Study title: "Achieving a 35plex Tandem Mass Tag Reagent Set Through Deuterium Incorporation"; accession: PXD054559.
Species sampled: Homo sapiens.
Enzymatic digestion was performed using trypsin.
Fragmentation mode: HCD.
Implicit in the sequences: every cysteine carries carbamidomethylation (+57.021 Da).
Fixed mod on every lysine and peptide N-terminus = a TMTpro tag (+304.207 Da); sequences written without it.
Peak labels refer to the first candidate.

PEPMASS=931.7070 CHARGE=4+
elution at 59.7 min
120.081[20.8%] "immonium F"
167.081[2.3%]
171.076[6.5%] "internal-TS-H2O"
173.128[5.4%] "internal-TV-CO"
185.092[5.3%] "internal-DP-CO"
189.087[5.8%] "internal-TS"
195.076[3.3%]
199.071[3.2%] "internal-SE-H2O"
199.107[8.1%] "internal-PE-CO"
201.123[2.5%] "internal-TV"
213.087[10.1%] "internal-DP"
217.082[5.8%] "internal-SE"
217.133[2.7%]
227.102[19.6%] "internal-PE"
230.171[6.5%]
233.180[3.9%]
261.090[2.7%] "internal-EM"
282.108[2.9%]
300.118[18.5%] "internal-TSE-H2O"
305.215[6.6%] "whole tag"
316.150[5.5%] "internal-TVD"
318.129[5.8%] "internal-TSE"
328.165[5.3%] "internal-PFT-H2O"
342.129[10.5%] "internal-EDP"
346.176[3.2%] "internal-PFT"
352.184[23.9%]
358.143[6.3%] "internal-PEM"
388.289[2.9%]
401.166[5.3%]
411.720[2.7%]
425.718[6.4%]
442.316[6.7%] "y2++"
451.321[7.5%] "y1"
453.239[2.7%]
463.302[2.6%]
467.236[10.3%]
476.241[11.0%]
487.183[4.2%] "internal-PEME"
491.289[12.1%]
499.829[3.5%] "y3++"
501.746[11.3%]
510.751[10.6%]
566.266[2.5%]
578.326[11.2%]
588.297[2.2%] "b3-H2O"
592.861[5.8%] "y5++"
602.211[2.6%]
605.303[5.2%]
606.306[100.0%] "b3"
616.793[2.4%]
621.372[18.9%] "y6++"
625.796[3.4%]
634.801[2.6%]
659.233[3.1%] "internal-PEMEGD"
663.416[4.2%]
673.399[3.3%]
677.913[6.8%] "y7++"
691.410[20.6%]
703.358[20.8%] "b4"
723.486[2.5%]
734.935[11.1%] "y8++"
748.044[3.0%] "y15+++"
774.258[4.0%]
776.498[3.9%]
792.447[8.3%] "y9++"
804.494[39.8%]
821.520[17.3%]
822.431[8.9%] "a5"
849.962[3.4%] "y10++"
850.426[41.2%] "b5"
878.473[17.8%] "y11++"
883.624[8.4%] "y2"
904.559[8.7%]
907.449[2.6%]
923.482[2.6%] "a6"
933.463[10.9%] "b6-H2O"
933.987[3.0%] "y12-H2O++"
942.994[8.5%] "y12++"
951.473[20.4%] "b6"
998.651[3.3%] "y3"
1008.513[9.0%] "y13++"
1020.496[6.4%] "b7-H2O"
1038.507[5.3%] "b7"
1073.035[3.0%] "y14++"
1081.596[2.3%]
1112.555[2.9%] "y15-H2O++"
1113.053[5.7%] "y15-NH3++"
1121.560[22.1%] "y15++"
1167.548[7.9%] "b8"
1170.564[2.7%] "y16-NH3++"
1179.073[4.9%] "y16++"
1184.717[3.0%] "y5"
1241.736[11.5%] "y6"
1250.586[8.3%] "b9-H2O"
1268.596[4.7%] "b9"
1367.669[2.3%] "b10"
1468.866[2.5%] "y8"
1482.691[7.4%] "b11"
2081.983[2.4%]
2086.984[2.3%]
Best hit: GEDPFTSETVDPEMEGDDNLGGEDKK
Estimated probability: 99%
Also possible: none
Calculated mass: 3722.7927 Da
Precursor error: +1.7 ppm
From protein: A-kinase anchor protein 8 (AKAP8, O43823)
Residues whose order the peaks leave open: G1-D3, G22-E23